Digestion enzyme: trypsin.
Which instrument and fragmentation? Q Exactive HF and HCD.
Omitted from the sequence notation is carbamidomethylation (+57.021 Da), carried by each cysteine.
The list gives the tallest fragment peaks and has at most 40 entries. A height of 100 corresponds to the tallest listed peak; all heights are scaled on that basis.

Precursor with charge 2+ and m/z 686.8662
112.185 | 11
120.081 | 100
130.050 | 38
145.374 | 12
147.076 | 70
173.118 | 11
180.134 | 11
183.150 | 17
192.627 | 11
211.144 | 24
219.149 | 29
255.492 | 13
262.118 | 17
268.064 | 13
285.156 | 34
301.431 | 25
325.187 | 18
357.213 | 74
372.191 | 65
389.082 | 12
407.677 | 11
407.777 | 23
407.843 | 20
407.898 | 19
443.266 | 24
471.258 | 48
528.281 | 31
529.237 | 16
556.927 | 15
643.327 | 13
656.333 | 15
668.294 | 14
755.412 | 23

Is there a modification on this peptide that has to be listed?
Yes - cyclisation to pyroglutamate on the N-terminus.

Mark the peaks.
147.076 is y1 +Q, 357.213 is y3 +PL, 372.191 is b3 +(pyro)-QLF, 471.258 is b4 +V, 528.281 is b5 +G, 656.333 is b6 +Q, 755.412 is b7 +V, 130.050 is y1-NH3, 443.266 is a4, 183.150 is int. PL-CO, 211.144 is int. PL, 262.118 is int. FN, 285.156 is int. VGQ, 325.187 is int. NPL, 120.081 is immonium F

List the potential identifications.
1) (pyro)-QLFVGQVFNPLQ (99%)

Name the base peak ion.
The signal at m/z 120.081 is annotated immonium F: the immonium ion of phenylalanine.